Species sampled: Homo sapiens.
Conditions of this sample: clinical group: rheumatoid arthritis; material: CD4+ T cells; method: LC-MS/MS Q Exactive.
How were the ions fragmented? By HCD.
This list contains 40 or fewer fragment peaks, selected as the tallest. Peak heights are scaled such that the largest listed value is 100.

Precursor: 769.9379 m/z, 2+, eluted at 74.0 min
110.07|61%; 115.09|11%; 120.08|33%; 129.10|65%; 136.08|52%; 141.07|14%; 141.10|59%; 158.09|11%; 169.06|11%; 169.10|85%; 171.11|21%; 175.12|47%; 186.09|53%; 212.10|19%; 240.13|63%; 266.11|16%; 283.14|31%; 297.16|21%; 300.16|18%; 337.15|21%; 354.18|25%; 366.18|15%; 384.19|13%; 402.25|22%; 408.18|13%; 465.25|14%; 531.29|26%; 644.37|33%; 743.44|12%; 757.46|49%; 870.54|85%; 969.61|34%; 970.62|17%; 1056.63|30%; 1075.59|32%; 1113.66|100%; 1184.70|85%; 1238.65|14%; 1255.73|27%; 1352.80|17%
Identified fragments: PA-CO internal 141.10, a2 158.09, b2-NH3 169.06, PA internal 169.10, y1 175.12, b2 186.09, NP internal 212.10, PAA internal 240.13, b3-NH3 266.11, b3 283.14, PAAG internal 297.16, b4-NH3 337.15, b4 354.18, PAAGS internal 384.19, y3 402.25, b5-NH3 408.18, y4 531.29, y5 644.37, y6 757.46, y7 870.54, y8 969.61, y9 1056.63, y10 1113.66, y11 1184.70, y12 1255.73
Match: ANPAAGSVILLENLR picked at isotope +1
Certainty: 90%
Modified residues: none
Calculated mass: 1536.8624 Da
Intensity explained: 71%
Bond coverage: 12 of 14
Neutral mass: 1537.861 Da (M+1 peak)